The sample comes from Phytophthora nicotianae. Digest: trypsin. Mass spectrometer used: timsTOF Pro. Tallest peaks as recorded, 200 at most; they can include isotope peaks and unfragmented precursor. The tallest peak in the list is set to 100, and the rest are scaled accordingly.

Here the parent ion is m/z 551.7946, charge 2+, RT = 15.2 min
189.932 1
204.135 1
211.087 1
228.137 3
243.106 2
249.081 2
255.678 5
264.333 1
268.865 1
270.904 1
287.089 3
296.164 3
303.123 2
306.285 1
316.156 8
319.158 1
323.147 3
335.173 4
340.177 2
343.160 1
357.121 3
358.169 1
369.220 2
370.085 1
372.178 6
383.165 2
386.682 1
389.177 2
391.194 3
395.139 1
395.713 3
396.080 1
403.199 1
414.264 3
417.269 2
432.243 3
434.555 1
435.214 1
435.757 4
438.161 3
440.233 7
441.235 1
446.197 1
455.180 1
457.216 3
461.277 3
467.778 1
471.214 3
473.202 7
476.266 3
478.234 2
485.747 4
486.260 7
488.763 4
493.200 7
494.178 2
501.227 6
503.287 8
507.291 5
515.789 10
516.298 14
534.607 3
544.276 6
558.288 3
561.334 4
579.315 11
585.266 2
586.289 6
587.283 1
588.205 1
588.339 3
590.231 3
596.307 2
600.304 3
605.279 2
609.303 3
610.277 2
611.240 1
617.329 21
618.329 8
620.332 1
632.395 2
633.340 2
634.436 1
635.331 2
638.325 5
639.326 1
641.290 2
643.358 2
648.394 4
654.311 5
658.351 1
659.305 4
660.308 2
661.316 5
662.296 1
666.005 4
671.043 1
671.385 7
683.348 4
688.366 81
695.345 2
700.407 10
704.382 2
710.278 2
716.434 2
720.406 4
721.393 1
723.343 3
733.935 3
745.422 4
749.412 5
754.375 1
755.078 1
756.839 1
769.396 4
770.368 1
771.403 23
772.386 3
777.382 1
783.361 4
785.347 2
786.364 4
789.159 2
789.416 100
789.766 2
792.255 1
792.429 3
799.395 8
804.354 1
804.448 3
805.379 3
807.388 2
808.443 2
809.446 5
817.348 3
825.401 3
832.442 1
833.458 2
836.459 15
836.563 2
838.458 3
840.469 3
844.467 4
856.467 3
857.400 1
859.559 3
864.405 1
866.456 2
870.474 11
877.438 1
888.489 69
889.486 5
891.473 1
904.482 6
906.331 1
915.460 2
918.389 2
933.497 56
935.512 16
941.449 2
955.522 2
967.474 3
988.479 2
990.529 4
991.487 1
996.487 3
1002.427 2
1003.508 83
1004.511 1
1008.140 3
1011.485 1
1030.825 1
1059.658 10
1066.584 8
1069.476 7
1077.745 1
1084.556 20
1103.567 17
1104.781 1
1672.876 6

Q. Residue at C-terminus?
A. Lysine [K].

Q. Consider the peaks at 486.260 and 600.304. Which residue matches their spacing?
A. Delta = 114.044; match: asparagine (N) (residue mass 114.043).

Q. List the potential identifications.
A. VDVTANADLGK
Confidence: firm, 99%

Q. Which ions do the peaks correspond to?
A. {"789.416": "y8", "1003.508": "y10", "688.366": "y7", "888.489": "y9", "771.403": "y8-18", "617.329": "y6", "870.474": "y9-18", "503.287": "y5", "618.329": "y6 isotope", "486.260": "b5", "654.311": "b7-17", "889.486": "y9 isotope", "786.364": "b8", "600.304": "b6", "296.164": "b3-18", "772.386": "y8-17", "432.243": "y4", "204.135": "y2", "1004.511": "y10 isotope"}

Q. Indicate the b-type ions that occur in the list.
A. b5, b6 and b8.